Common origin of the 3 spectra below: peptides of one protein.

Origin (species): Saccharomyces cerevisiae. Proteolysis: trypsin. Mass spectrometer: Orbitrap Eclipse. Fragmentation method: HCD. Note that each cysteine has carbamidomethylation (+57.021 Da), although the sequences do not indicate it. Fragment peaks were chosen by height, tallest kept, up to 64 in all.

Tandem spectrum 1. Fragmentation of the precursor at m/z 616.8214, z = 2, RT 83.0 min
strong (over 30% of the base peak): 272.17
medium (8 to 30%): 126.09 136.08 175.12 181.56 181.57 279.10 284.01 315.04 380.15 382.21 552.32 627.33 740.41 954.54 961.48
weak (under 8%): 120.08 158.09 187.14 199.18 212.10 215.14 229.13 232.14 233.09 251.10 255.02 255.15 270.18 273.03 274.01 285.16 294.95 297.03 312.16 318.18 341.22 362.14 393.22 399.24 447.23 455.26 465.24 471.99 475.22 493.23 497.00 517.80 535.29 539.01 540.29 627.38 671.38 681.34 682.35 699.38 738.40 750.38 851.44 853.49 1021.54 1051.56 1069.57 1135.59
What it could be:
- YDTLISFFAR, probability 0.99
Identified fragments:
- 175.12: y1
- 393.22: y3
- 540.29: y4
- 627.33: y5
- 740.41: y6
- 853.49: y7
- 954.54: y8
- 1069.57: y9
- 535.29: y9^2
- 279.10: b2
- 380.15: b3
- 493.23: b4
- 158.09: y1-NH3
- 229.13: y2-NH3
- 1051.56: y9-H2O
- 362.14: b3-H2O
- 475.22: b4-H2O
- 251.10: a2
- 120.08: imm(F)
- 136.08: imm(Y)

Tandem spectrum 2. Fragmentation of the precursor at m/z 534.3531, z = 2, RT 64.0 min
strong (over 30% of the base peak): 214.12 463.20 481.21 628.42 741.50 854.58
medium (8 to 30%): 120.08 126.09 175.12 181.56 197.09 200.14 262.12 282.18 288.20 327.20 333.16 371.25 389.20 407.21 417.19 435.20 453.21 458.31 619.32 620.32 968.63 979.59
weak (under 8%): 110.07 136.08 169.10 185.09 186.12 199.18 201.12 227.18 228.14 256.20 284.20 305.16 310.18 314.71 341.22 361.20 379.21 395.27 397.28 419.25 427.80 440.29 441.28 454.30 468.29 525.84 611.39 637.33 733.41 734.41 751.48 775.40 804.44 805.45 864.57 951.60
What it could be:
- VNILK(+42.01)K(+42.01)LR, probability 0.90
Identified fragments:
- 175.12: y1
- 288.20: y2
- 458.31: y3
- 628.42: y4
- 314.71: y4^2
- 741.50: y5
- 371.25: y5^2
- 854.58: y6
- 427.80: y6^2
- 968.63: y7
- 214.12: b2
- 327.20: b3
- 440.29: b4
- 441.28: y3-NH3
- 611.39: y4-NH3
- 951.60: y7-NH3
- 197.09: b2-NH3
- 310.18: b3-NH3
- 186.12: a2
- 525.84: p-NH3^2
- 199.18: internal IL-CO
- 200.14: internal NI-CO
- 227.18: internal IL
- 228.14: internal NI
- 256.20: internal LK(+42.01)-CO
- 284.20: internal LK(+42.01)
- 341.22: internal K(+42.01)K(+42.01)
- 397.28: internal ILK(+42.01)
- 454.30: internal LK(+42.01)K(+42.01)
- 126.09: imm(K(ac)-NH3)

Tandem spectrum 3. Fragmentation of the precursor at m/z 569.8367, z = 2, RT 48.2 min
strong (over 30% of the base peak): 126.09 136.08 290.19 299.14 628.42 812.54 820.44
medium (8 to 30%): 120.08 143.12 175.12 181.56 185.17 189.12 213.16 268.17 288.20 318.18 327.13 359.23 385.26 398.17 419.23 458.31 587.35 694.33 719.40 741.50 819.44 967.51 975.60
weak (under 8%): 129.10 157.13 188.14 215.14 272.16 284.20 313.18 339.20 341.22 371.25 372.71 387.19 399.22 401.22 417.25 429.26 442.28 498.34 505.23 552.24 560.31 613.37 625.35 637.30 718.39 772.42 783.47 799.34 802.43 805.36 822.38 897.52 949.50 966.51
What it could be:
- YYAIK(+42.01)K(+42.01)IR, probability 0.90
Identified fragments:
- 175.12: y1
- 288.20: y2
- 458.31: y3
- 628.42: y4
- 741.50: y5
- 371.25: y5^2
- 812.54: y6
- 975.60: y7
- 327.13: b2
- 398.17: b3
- 299.14: a2
- 126.09: imm(K(ac)-NH3)
- 136.08: imm(Y)
- 143.12: imm(K(ac))

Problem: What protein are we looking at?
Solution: eIF-2-alpha kinase GCN2 (GCN2, P15442).